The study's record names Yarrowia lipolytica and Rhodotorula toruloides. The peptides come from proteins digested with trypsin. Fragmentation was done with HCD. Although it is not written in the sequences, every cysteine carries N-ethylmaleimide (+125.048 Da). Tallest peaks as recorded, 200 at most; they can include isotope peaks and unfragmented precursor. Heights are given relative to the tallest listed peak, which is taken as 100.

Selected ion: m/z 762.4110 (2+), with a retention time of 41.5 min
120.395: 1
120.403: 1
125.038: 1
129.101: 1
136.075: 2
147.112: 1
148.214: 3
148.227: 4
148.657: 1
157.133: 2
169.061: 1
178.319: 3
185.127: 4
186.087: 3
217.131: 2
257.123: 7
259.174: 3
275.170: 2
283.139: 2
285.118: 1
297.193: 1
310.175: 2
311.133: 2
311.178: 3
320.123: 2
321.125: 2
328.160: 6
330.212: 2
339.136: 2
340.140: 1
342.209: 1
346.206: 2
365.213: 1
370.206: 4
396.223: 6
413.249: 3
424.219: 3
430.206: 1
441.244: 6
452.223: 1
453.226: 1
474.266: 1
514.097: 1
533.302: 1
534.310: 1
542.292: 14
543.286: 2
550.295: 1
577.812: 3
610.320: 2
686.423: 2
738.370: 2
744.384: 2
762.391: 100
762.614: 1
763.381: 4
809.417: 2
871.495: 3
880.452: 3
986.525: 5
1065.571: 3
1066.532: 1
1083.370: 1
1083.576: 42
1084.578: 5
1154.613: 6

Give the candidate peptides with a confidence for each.
LAGQAPDGQVLQAAGK, probability 0.99

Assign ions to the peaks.
129.101 y1-H2O; 147.112 y1; 157.133 a2; 185.127 b2; 186.087 int(GQ); 257.123 int(AGQ); 275.170 y3; 328.160 int(AGQA); 346.206 y4; 370.206 b4; 413.249 a5; 424.219 b5-NH3; 441.244 b5; 474.266 y5; 542.292 y11²⁺; 577.812 y12²⁺; 610.320 int(PDGQVL); 686.423 y7; 871.495 y9; 986.525 y10; 1065.571 y11-H2O; 1083.576 y11; 1084.578 y11 M+1; 1154.613 y12

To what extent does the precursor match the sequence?
Error in ppm: -1.9 (calculated m/z 762.4125).

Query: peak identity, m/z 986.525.
Peak at m/z 986.525, assigned y10: the last 10 residues (DGQVLQAAGK), charge 1+.

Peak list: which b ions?
b2, b4 and b5.

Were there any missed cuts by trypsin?
No, none.